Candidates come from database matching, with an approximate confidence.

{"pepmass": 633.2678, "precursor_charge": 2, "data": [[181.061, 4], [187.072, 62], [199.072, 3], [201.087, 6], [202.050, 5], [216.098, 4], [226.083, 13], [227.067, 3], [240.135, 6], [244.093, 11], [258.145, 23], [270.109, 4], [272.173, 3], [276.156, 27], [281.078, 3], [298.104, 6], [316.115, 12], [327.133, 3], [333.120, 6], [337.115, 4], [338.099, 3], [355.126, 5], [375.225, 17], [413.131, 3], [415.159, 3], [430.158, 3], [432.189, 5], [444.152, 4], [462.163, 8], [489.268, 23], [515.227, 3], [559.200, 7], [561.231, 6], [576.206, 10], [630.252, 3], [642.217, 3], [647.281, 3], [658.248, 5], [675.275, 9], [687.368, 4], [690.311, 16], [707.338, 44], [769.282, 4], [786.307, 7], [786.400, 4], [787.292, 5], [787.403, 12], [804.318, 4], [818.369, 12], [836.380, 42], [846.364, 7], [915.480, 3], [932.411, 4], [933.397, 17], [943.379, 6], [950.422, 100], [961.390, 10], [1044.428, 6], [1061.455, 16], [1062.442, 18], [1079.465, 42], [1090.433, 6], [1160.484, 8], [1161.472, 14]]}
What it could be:
1) DAENEW[Dioxidation]NVEK: 90%
Chemical formula: C52H76N14O23; Matched intensity: 77%; Bonds covered: 7 of 9; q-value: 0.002; Species: Saccharomyces cerevisiae; Residues whose order the peaks leave open: D1-A2, E9-K10
Assigned peaks: 187.07 (b2+) | 201.09 (internal AE) | 216.10 (internal EN-CO) | 226.08 (internal EN-H2O) | 244.09 (internal EN) | 258.15 (y2-H2O+) | 276.16 (y2+) | 298.10 (b3-H2O+) | 316.12 (b3+) | 333.12 (internal W[Dioxidation]N) | 375.23 (y3+) | 413.13 (b4-NH3+) | 430.16 (b4+) | 432.19 (internal W[Dioxidation]NV) | 444.15 (internal NEW[Dioxidation]-H2O) | 462.16 (internal NEW[Dioxidation]) | 489.27 (y4+) | 559.20 (b5+) | 561.23 (internal EW[Dioxidation]NV) | 576.21 (internal NEW[Dioxidation]N) | 690.31 (y5-NH3+) | 707.34 (y5+) | 818.37 (y6-H2O+) | 836.38 (y6+) | 932.41 (y7-H2O+) | 933.40 (y7-NH3+) | 950.42 (y7+) | 1061.46 (y8-H2O+) | 1062.44 (y8-NH3+) | 1079.47 (y8+)

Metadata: Organism of origin: Saccharomyces cerevisiae. Recorded for this sample: material: affinity pull-down eluate. Protease for the digest: trypsin. The measurements were made on Orbitrap Fusion Lumos. Fragment m/z values are singly charged equivalents where a charge could be assigned, and as recorded otherwise.